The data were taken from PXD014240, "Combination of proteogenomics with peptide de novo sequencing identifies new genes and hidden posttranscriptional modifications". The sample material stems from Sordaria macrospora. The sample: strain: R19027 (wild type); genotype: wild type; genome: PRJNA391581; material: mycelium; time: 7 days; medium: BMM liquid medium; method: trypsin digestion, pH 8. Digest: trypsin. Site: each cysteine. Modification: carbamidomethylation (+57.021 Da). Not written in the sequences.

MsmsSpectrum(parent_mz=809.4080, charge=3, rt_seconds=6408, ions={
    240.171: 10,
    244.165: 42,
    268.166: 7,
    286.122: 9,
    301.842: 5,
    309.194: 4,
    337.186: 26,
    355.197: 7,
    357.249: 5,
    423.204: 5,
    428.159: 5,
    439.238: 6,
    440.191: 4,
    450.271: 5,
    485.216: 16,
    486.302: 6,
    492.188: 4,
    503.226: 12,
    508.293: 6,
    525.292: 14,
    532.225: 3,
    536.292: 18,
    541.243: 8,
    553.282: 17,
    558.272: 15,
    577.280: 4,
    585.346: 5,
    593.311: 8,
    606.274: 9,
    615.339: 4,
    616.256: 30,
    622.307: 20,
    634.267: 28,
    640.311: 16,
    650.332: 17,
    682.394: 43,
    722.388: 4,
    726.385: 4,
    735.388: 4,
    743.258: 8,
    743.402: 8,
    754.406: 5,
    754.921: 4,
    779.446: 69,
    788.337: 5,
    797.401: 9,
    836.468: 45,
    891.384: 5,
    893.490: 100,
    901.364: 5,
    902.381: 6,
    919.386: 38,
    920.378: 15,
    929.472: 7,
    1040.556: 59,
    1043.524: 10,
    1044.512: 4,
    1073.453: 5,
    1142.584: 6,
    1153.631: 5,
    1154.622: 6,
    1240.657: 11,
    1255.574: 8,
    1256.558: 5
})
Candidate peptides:
1. MSGGMGLPGMPGISLFGGPPPMLPK (99%)
Mods: none | Elemental formula: C109H176N26O28S4 | Calculated monoisotopic mass: 2425.2030 Da | Precursor mass error: -0.4 ppm | Bonds covered: 13 of 24 | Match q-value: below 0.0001 | Species: Sordaria macrospora | Precursor neutral mass: 2425.202 Da
Matched peaks: 244.17 y2, 268.17 int(GLP), 286.12 int(PGM), 355.20 int(PGIS), 357.25 y3, 423.20 int(PPPM), 439.24 int(PPML), 440.19 int(PGMPG), 536.29 int(PPPML), 553.28 int(PGMPGI), 585.35 y5, 606.27 a7, 616.26 b7-H2O, 634.27 b7, 682.39 y6, 779.45 y7, 788.34 b9, 836.47 y8, 891.38 a10, 893.49 y9, 901.36 b10-H2O, 919.39 b10, 1040.56 y10, 1073.45 b12, 1153.63 y11